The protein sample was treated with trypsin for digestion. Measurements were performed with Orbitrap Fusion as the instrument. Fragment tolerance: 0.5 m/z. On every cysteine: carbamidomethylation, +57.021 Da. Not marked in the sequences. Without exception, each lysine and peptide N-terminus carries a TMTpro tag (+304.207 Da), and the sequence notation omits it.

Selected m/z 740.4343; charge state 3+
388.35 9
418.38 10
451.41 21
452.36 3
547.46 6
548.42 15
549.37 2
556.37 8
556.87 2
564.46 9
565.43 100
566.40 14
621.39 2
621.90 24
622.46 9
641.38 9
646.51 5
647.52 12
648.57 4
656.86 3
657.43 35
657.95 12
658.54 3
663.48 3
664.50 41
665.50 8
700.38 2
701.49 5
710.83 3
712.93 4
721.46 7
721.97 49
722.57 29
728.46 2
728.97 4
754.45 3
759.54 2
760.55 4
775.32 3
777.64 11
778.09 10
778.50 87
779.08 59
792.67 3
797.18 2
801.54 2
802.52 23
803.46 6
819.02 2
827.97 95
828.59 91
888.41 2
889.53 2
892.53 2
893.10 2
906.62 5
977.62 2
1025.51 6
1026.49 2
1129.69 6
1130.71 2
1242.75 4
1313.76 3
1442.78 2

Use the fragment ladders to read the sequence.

The precursor's neutral mass is 2218.281 Da, given m/z 740.4343 and charge 3+.

y ladder from the C-terminus, baseline water + proton = 19.018:
y1 451.41: +432.39 = K(+304.21)
y2 565.43: +114.02 = N
y3 664.50: +99.07 = V
y4 777.64: +113.14 = L/I
y5 906.62: +128.98 = E
y6 977.62: +71.00 = A
Last y ion to whole peptide (MH+): 1241.67 = an unassigned stretch

b ladder, read from the N-terminal end, beginning with a proton (1.007):
b1 418.38: +417.37 = L/I with the terminal +304.21
b? 701.49: +283.11 = a gap, perhaps P + W
b? 802.52: +101.03 = T
b? 1129.69: +327.17 = an unassigned stretch
b? 1242.75: +113.06 = L/I
b? 1313.76: +71.01 = A
b? 1442.78: +129.02 = E

So far the sequence reads L[283.11 Da]T[327.17 Da]LAELVNK, with masses in place of the unread parts. Any L could be I.

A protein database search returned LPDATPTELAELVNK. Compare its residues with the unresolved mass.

PDA accounts for the 283.11 gap (calc. 283.117).
PTE accounts for the 327.17 gap (calc. 327.143).
Peptide mass: 2218.271 Da (calculated).

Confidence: 0.99
Fragment ions:
451.41  y1 +K
565.43  y2 +N
664.50  y3 +V
777.64  y4 +L
906.62  y5 +E
977.62  y6 +A
418.38  b1 +L
701.49  b4 +PDA
802.52  b5 +T
1129.69  b8 +PTE
1242.75  b9 +L
621.90  b9^2
1313.76  b10 +A
657.43  b10^2
1442.78  b11 +E
721.97  b11^2
778.50  b12^2 +L
827.97  b13^2 +V
547.46  y2-H2O
548.42  y2-NH3
646.51  y3-H2O
647.52  y3-NH3
759.54  y4-H2O
892.53  y14-H2O^2
556.37  b8-H2O^2
712.93  b11-H2O^2
819.02  b13-H2O^2
452.36  y1 M+1
549.37  y2-NH3 M+1
566.40  y2 M+1
665.50  y3 M+1
803.46  b5 M+1
1130.71  b8 M+1